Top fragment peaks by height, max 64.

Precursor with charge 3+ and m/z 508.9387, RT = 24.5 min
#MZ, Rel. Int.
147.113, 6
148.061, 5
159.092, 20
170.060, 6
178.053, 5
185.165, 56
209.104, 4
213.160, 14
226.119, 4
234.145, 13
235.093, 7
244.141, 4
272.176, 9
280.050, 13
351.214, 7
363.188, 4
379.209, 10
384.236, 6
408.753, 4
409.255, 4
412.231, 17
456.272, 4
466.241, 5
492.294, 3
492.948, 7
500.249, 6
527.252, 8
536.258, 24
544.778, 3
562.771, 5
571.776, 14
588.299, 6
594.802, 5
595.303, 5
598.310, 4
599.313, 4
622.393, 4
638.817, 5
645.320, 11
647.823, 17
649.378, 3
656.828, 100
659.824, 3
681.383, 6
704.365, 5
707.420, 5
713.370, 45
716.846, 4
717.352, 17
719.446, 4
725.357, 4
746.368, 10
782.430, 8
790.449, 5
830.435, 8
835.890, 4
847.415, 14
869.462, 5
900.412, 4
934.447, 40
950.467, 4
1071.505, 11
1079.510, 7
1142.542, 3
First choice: VLGLAHSTTGPQESK
How sure: confident
PTMs: none
Error: -0.1 ppm
Explained intensity: 63%
Bonds covered: 12 of 14
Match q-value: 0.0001
Organism: Homo sapiens
Measured neutral mass: 1523.794 Da
Ions assigned:
y1: 147.113
a2: 185.165
int(AH): 209.104
b2: 213.160
int(PQ): 226.119
y2: 234.145
y3: 363.188
int(GLAH): 379.209
y10-H2O 2+: 527.252
y10 2+: 536.258
y11-H2O 2+: 562.771
y11 2+: 571.776
y5: 588.299
y6: 645.320
y13-H2O 2+: 647.823
y13 2+: 656.828
y14-H2O 2+: 704.365
y14 2+: 713.370
y7: 746.368
y8: 847.415
y9: 934.447
y10: 1071.505
y11: 1142.542
Likely also present: WIRPQTSE (2+, m/z 508.76): y1 148.061, y2 235.093, b3 456.272, b5 681.383, y6 717.352, b6 782.430, y7 830.435, b7 869.462

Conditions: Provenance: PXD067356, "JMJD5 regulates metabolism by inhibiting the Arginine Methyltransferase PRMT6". Organisms in this study: Homo sapiens and Mus musculus. The sample: genotype: JMJD5 wild type. Digest: trypsin. Note that the data were acquired on Orbitrap Fusion Lumos with HCD fragmentation.